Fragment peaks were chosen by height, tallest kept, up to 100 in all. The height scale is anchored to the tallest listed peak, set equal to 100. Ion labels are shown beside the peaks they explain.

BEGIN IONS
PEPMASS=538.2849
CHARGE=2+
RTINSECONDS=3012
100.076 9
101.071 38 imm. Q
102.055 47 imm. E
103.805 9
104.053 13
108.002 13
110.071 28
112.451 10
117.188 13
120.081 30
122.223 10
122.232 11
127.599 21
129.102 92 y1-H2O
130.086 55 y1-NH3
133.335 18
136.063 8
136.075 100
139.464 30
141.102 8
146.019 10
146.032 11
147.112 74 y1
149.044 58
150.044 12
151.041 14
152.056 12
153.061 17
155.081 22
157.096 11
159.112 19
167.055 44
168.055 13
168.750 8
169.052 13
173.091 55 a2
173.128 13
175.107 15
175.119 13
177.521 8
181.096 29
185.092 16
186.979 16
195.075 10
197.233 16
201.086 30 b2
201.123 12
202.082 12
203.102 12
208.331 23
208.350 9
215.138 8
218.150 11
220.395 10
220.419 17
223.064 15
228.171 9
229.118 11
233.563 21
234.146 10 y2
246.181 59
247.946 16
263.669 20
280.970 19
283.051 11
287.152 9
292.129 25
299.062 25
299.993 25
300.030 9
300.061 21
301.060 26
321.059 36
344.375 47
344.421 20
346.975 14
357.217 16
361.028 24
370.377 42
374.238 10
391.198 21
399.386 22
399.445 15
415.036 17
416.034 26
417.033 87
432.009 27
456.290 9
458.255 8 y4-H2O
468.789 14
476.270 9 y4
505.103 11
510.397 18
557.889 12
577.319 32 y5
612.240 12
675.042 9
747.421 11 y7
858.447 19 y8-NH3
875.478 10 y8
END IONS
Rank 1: AEQGITELSK - good
Formula: C45H78N12O18; Theoretical neutral mass: 1074.5557 Da; Cleavages seen: 6 of 9; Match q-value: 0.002; Protein match: Cell division protein FtsZ (ftsZ, P0A9A8); Neutral mass: 1074.555 Da; Peptide ends: one end was not made by the enzyme; Residues whose order the peaks leave open: A1-E2, G4-I5, E7-L8

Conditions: Recorded for this sample: material: cell-free expression reaction (PURE system); time: 16 h at 37 °C; extract: tryptic digest. Digestion of the proteins employed trypsin. The mass spectrometer was Q Exactive.